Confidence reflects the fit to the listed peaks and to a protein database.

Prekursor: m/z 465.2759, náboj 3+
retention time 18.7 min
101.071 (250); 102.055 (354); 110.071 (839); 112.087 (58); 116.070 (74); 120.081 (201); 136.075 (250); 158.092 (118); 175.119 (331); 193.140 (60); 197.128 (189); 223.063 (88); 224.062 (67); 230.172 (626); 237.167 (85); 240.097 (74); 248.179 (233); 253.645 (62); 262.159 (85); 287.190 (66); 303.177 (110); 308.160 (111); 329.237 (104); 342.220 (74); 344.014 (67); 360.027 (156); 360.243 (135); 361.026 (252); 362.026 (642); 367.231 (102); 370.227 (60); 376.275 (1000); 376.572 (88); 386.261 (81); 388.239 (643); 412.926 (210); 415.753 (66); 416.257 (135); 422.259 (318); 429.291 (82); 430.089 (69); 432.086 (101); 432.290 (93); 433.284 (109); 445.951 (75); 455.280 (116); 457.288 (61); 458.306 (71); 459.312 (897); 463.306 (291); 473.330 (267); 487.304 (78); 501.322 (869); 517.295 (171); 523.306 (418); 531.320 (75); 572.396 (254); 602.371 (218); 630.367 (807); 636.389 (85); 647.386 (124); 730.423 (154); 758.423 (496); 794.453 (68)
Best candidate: [TMT6plex]-GTLEQIM[Oxidation]K[TMT6plex]
Certainty: very high, 99%
Chemical formula: C55[13C]8H110N12[15N]2O18S | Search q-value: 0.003 | Protein: MAP/microtubule affinity-regulating kinase 3 (MARK3, A0A8V0YLV1) | Species: Gallus gallus | Order taken from the database: none
What each peak is: 376.28 y1, 523.31 y2, 262.16 y2^2, 636.39 y3, 287.19 b1, 388.24 b2, 501.32 b3, 630.37 b4, 758.42 b5, 459.31 y2-64, 253.65 y2-17^2, 572.40 y3-64, 370.23 b2-18, 360.24 a2, 473.33 a3, 602.37 a4, 730.42 a5, 101.07 immonium Q, 102.06 immonium E, 230.17 cleaved tag

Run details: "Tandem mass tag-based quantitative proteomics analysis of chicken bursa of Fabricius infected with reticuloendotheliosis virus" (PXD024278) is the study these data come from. Species of origin: Gallus gallus. The study examines how reticuloendotheliosis virus infection changes the proteome of the chicken bursa of Fabricius over time. Uninfected control chickens were compared with chickens 7, 14, 21 and 28 days after intraperitoneal infection, three chickens per group, using TMT labelling with all groups pooled in each multiplexed set. The sample: strain: specific-pathogen-free chicken; material: bursa of Fabricius; fraction: 5. The peptides result from digestion with trypsin. Instrument: Q Exactive Plus (fragmentation by HCD).